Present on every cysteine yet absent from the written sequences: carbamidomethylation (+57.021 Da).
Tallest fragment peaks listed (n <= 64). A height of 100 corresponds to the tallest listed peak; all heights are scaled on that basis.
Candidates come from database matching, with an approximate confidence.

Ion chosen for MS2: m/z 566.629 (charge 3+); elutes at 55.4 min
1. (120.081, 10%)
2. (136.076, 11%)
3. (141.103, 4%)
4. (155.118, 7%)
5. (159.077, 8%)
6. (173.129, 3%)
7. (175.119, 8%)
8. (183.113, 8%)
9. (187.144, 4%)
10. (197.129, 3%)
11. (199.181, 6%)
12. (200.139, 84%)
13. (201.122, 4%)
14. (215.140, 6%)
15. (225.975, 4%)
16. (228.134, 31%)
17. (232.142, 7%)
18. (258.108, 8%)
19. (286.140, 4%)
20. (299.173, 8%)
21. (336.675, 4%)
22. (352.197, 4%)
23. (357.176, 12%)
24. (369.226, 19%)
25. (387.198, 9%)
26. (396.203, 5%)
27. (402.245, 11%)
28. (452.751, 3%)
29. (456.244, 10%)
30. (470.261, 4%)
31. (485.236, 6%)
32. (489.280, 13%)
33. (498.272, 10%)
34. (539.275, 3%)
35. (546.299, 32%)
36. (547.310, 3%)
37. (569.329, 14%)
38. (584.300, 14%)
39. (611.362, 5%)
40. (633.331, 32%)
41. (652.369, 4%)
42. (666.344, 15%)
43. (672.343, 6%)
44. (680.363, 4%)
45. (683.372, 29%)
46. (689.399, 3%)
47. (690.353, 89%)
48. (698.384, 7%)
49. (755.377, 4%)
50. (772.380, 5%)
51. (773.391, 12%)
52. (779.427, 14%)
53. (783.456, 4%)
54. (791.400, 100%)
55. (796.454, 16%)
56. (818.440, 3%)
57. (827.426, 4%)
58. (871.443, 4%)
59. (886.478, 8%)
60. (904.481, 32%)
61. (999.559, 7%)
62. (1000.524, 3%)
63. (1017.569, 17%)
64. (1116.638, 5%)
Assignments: 175.119 y1 | 369.226 y3 | 498.272 y4 | 698.384 y6 | 827.426 y7 | 215.140 b2 | 352.197 b3 | 772.380 b6 | 871.443 b7 | 197.129 b2-H2O | 187.144 a2 | 120.081 immonium F
Interpretation: TIHWSFVESLEPPR (0.90)
Molecular formula: C79H116N20O22
Calculated mass: 1696.8573 Da
Cleavages seen: 8 of 13
Order not fixed by the main ion series: T1-I2, W4-F6, S9-L10
Probably co-isolated: NIAGEVVLITGSGSGIGR (3+), giving 228.134 b2 | 232.142 y2 | 299.173 b3 | 402.245 y4 | 485.236 b5 | 489.280 y5 | 546.299 y6 | 633.331 y7 | 683.372 b7 | 690.353 y8 | 791.400 y9 | 796.454 b8 | 904.481 y10 | 1017.569 y11 | 1116.638 y12

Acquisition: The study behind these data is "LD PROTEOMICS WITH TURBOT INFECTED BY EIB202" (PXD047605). The sample analysed here came from Scophthalmus maximus. The proteins were cleaved with trypsin. Instrument: Q Exactive HF (fragmentation by HCD).